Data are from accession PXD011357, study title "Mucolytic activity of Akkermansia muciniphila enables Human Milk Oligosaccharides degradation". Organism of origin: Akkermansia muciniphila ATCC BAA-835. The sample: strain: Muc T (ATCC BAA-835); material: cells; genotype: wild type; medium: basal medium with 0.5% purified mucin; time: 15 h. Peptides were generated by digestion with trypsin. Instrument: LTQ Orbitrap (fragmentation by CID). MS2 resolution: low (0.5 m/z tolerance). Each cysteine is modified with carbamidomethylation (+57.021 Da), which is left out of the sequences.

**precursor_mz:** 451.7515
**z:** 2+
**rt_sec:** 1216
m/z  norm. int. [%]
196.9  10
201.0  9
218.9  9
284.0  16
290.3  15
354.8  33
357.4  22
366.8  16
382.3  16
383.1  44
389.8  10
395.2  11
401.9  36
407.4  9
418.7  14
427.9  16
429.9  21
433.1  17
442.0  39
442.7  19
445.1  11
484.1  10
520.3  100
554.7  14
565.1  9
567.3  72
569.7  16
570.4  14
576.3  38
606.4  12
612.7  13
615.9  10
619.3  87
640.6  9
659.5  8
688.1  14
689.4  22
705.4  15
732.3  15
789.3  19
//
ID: LGLVTEDR (99%)
Modified residues: none
Molecular formula: C38H67N11O14
Calculated mass: 901.4869 Da
Share of listed intensity explained: 37%
Bonds covered: 6 of 7
Protein's organism: Akkermansia muciniphila
Order taken from the database: D7-R8
Interpreted peaks: 520.3 [y4], 619.3 [y5], 383.1 [b4], 789.3 [y7], 366.8 [y6++], 284.0 [b3], 732.3 [y6], 290.3 [y2], 395.2 [y7++], 484.1 [b5]